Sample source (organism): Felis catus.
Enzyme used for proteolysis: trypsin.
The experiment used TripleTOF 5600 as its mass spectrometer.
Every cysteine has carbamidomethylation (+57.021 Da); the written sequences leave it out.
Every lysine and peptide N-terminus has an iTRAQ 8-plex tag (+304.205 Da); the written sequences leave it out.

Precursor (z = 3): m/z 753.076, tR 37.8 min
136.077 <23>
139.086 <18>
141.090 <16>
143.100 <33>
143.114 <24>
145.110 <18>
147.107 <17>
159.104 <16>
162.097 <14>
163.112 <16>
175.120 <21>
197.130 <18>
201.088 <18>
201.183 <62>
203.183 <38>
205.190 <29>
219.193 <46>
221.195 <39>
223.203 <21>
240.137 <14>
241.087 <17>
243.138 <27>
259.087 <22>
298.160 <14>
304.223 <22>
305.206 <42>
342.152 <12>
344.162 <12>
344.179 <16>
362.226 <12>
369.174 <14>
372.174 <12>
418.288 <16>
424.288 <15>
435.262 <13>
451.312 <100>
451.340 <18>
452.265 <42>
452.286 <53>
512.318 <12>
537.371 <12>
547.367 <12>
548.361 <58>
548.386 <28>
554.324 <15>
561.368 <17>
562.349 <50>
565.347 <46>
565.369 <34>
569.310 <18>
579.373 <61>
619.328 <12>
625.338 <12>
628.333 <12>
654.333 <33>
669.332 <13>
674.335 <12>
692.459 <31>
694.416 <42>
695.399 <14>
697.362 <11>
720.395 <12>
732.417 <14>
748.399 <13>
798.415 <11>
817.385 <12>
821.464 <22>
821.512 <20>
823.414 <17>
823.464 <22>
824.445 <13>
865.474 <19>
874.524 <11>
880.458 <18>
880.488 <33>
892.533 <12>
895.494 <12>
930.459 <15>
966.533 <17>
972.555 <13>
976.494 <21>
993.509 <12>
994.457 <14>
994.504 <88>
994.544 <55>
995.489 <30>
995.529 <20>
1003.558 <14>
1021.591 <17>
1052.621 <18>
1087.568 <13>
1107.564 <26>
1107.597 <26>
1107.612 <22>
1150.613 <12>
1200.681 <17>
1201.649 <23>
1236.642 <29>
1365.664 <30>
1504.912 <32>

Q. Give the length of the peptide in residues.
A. It has 14 residues.

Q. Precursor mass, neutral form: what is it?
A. The value is 2256.206 Da, the product of (m/z − 1.00728) and 3.

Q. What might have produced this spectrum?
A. FLEEGNLEEAEIQK (very high)

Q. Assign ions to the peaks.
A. [(451.312, "y1+"), (579.373, "y2+"), (692.459, "y3+"), (821.512, "y4+"), (892.533, "y5+"), (1021.591, "y6+"), (1150.613, "y7+"), (452.286, "b1+"), (565.369, "b2+"), (694.416, "b3+"), (823.464, "b4+"), (880.458, "b5+"), (994.504, "b6+"), (1107.597, "b7+"), (1236.642, "b8+"), (1365.664, "b9+"), (561.368, "y2-H2O+"), (562.349, "y2-NH3+"), (874.524, "y5-H2O+"), (1003.558, "y6-H2O+"), (976.494, "b6-H2O+"), (424.288, "a1+"), (537.371, "a2+"), (372.174, "LEE internal")]